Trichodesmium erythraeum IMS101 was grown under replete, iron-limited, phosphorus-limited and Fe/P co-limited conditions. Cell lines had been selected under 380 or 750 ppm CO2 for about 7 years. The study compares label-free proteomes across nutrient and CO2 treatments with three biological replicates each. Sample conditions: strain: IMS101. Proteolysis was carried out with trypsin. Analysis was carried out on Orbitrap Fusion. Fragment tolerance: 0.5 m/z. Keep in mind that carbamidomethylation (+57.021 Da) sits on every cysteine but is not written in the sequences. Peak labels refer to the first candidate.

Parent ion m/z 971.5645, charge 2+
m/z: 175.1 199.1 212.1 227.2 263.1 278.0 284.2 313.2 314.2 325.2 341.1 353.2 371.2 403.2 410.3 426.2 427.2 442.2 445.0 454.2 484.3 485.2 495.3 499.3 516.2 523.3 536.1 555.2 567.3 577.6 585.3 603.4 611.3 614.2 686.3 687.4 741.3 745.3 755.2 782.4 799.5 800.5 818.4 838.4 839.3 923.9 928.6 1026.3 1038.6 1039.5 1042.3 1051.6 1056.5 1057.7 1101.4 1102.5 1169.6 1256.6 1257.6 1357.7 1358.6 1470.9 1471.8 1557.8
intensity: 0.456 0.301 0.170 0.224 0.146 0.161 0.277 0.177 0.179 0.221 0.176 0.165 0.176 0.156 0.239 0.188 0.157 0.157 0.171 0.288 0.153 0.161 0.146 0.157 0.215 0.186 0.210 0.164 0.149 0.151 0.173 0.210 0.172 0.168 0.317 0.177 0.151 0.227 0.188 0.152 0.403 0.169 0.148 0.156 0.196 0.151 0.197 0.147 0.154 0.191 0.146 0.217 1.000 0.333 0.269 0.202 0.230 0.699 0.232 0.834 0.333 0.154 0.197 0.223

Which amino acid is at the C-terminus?
The residue is arginine (R).

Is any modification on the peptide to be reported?
No modifications to list.

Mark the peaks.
[(175.1, "y_1 +R"), (403.2, "y_3 +LD"), (516.2, "y_4 +L"), (799.5, "y_7 +LGL"), (928.6, "y_8 +E"), (1056.5, "y_9 +Q"), (1169.6, "y_10 +I"), (1256.6, "y_11 +S"), (1357.7, "y_12 +T"), (1470.9, "y_13 +L"), (1557.8, "y_14 +S"), (227.2, "b_2 +LL"), (284.2, "b_3 +G"), (585.3, "b_6 +TSL"), (499.3, "y_4-NH3"), (611.3, "y_5-H2O"), (782.4, "y_7-NH3"), (1038.6, "y_9-H2O"), (1039.5, "y_9-NH3"), (454.2, "b_5-H2O"), (567.3, "b_6-H2O"), (199.1, "a_2"), (745.3, "a_8"), (686.3, "y_6 or b_7"), (800.5, "y_7 isotope"), (1057.7, "y_9 isotope"), (1257.6, "y_11 isotope"), (1358.6, "y_12 isotope")]

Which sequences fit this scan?
LLGTSLTSIQELGLLLDR (confidence 0.99)

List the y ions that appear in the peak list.
y1, y3, y4, y7, y8, y9, y10, y11, y12, y13 and y14.